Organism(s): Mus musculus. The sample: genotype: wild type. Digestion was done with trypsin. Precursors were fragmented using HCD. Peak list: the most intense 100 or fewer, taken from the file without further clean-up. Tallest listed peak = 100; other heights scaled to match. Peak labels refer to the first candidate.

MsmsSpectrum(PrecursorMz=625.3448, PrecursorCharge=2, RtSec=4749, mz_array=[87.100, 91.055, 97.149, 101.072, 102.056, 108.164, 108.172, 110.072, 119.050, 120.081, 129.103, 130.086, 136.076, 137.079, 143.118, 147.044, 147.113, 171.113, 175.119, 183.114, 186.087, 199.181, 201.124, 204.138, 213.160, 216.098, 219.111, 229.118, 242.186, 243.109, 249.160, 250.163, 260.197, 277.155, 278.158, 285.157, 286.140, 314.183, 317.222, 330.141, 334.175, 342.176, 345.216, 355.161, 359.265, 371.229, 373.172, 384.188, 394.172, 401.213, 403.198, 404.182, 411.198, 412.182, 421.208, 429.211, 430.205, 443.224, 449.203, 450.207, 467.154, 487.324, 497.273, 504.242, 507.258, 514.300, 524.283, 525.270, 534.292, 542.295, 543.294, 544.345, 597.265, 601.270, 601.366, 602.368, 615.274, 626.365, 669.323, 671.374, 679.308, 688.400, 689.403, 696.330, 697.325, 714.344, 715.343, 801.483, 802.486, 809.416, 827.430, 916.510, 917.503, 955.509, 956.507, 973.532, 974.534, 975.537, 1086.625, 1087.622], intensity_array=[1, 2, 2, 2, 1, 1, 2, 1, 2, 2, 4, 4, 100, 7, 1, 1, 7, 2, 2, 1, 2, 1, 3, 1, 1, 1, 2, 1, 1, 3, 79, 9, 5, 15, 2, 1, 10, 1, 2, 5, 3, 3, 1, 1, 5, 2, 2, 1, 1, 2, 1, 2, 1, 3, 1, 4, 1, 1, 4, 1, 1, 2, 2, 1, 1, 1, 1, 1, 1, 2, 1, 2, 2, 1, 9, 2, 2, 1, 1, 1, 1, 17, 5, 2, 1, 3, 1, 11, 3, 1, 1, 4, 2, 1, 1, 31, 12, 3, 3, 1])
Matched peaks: 147.113 = y1 | 260.197 = y2 | 359.265 = y3 | 487.324 = y4 | 544.345 = y5 | 601.366 = y6 | 688.400 = y7 | 801.483 = y8 | 916.510 = y9 | 973.532 = y10 | 1086.625 = y11 | 277.155 = b2 | 334.175 = b3 | 449.203 = b4 | 129.103 = y1-H2O | 130.086 = y1-NH3 | 242.186 = y2-H2O | 671.374 = y7-NH3 | 249.160 = a2 | 421.208 = a4 | 143.118 = LG-CO internal | 171.113 = LG internal | 183.114 = LS-H2O internal | 186.087 = GQ internal | 201.124 = LS internal | 213.160 = VL internal | 229.118 = DL internal | 243.109 = GGQ internal | 285.157 = GQV internal | 286.140 = LGD internal | 330.141 = SGGQ internal | 342.176 = GGQV internal | 373.172 = GDLS internal | 101.072 = imm Q | 136.076 = imm Y | 137.079 = imm Y M+1 | 250.163 = a2 M+1 | 278.158 = b2 M+1 | 450.207 = b4 M+1 | 602.368 = y6 M+1 | 689.403 = y7 M+1 | 802.486 = y8 M+1 | 974.534 = y10 M+1 | 975.537 = y10 M+2 | 1087.622 = y11 M+1
Ranking:
1. YLGDLSGGQVLK, probability 0.99
Modifications: none
Formula: C56H92N14O18
Mass error: +2.9 ppm
Intensity explained: 83%
Backbone bonds with an ion: 11 of 11
Precursor neutral mass: 1248.675 Da
Residues the ladder does not order: none